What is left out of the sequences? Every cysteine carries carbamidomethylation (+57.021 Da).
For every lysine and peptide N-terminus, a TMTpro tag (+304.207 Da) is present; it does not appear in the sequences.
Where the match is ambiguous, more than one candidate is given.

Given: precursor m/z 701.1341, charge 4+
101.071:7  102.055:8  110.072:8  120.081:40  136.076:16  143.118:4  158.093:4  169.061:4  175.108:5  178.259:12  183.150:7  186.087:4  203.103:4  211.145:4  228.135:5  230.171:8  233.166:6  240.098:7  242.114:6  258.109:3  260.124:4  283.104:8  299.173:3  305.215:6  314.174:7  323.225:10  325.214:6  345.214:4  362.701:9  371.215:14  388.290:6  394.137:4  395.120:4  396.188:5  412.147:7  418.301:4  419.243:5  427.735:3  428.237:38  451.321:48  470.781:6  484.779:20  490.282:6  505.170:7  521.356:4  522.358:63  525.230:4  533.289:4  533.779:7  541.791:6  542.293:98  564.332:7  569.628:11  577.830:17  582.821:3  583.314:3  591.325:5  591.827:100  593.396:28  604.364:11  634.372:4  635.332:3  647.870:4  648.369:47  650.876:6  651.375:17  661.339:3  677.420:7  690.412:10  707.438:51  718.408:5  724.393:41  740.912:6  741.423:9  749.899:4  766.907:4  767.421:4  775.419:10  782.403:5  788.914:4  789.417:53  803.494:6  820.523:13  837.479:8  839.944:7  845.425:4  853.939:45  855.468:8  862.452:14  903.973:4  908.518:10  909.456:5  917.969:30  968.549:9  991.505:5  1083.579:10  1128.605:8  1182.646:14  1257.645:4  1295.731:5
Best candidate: LGEHNIDVLE[-18.0106]GNEQFINAAK
Assignment confidence: more likely than not, 80%
Alternative assignments: LGEHNIDVLEGNE[-18.0106]QFINAAK [less likely, 5%]; something else [less likely, 15%]
Same sequence; the site is what is uncertain.
Precursor neutral mass: 2800.507 Da
Interpreted peaks (first sequence): imm. Q (101.07) | imm. E (102.06) | imm. H (110.07) | imm. F (120.08) | internal-NA-CO (158.09) | internal-E[-18.0106]G (169.06) | internal-NA (186.09) | internal-NI (228.14) | internal-EQ-H2O (240.10) | internal-EQ (258.11) | internal-E[-18.0106]GN (283.10) | internal-INA (299.17) | cleaved tag (305.22) | b4++ (371.22) | internal-LE[-18.0106]GN (396.19) | internal-E[-18.0106]GNE (412.15) | b1 (418.30) | b5++ (428.24) | y1 (451.32) | b6++ (484.78) | y2 (522.36) | b7-H2O++ (533.29) | b7-NH3++ (533.78) | b7++ (542.29) | b8-H2O++ (582.82) | b8-NH3++ (583.31) | b8++ (591.83) | y3 (593.40) | b3 (604.36) | b9++ (648.37) | y4-NH3 (690.41) | y4 (707.44) | b4 (741.42) | b12++ (789.42) | y5-NH3 (803.49) | y5 (820.52) | b13-NH3++ (845.43) | b13++ (853.94) | b5 (855.47) | b14-NH3++ (909.46) | b14++ (917.97) | b6 (968.55) | b15++ (991.51) | b7 (1083.58) | b8 (1182.65) | b9 (1295.73)

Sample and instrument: Species: Mus musculus. Conditions of this sample: material: heart. The sample was digested using trypsin. Precursors were fragmented using HCD; instrument: Orbitrap Fusion Lumos.